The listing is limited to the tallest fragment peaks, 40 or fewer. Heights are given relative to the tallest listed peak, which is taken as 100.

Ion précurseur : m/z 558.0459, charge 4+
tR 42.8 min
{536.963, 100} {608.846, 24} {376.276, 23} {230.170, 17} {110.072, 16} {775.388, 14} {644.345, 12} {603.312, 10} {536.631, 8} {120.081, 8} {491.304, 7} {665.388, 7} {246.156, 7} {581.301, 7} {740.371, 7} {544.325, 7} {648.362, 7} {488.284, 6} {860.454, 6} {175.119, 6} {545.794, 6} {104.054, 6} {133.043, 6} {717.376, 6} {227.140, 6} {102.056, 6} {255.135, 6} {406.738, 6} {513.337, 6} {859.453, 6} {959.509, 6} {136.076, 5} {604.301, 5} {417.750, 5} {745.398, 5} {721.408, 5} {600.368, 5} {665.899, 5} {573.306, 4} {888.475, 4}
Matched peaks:
- immonium E, 102.06
- immonium H, 110.07
- immonium C(cam), 133.04
- y1, 175.12
- intact tag, 230.17
- y2, 246.16
- y4, 488.28
- b5^2, 544.33
- b10^3, 581.30
- y5, 603.31
- b6^2, 608.85
- b7^2, 665.39
- y6, 740.37
- b8^2, 745.40
Candidate: [+229.1629]-K[+229.1629]Q[+0.9840]ELEEIC[+57.0215]HDLEAR
How sure: fairly high
Monoisotopic mass: 2228.1513 Da
Precursor mass error: +1.4 ppm
Bonds covered: 8 of 13
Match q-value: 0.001
From protein: Myosin-9 (Myh9, Q62812)
Residues: 910-923
Organism: Rattus norvegicus
Order taken from the database: K1-E5, L11-E12

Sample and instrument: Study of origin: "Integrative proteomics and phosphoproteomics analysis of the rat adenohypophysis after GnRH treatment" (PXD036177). The material is from Rattus norvegicus. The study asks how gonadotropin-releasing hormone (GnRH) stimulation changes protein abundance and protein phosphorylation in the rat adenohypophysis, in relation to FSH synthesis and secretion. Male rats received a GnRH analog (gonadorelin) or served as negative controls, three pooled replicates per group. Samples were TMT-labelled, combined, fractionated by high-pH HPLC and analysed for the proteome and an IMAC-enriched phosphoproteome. Experimental condition: material: adenohypophysis; multiplexed conditions: negative control and GnRH (gonadorelin) treated. Digestion enzyme: trypsin. For these measurements the instrument was Q Exactive HF and fragmentation was done by HCD.